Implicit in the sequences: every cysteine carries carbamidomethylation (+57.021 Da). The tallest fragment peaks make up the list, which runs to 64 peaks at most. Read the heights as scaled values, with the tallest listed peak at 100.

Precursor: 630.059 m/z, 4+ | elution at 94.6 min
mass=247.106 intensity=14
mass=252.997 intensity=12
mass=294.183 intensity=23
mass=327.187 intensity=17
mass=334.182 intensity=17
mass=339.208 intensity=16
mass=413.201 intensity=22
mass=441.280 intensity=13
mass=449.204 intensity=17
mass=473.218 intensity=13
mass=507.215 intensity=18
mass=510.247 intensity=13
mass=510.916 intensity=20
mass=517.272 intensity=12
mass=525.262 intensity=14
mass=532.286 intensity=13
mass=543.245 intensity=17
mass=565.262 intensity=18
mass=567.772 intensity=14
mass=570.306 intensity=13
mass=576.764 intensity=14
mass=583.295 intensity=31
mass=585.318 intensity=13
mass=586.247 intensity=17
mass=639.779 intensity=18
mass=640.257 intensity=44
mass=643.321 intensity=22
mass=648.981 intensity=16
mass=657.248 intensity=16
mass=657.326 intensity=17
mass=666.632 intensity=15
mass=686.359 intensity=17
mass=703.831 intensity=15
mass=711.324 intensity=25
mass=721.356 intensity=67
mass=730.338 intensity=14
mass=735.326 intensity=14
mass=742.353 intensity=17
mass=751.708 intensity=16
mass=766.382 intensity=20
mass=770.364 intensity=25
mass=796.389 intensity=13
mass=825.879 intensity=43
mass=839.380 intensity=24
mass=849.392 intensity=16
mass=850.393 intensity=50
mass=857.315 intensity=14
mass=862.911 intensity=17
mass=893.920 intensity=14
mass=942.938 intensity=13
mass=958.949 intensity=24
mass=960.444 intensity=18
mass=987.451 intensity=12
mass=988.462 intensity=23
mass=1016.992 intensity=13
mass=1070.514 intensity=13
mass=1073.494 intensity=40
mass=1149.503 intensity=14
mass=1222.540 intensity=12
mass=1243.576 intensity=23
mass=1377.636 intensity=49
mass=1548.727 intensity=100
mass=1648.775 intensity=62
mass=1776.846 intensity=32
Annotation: 583.295 -> y4; 849.392 -> y6; 1149.503 -> y8; 639.779 -> y9++; 1377.636 -> y10; 1648.775 -> y13; 770.364 -> b8; 893.920 -> y15-H2O++; 958.949 -> b18-H2O++
Top candidate: LADDALNGVTGLVEYHEHFNRF - good
Mods: none | Elemental formula: C113H165N31O35 | Calculated mass: 2516.2084 Da | Protein match: Uncharacterized N-acetyltransferase YhbS (yhbS, P63419) | Measured neutral mass: 2516.207 Da | Order not fixed by the main ion series: L1-G8, T10-L12, Y15-H16, E17-H18, F19-F22

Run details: Species sampled: Escherichia coli. Tryptic digest of E. coli proteins, SCX StageTip fractionation, LC-MS/MS on timsTOF Pro with trapped ion mobility. Recorded for this sample: run type: fraction series; extract: tryptic digest, SCX StageTip fractionation; fraction: SCX fraction 1. enzyme=trypsin. Mass spectrometer: timsTOF Pro.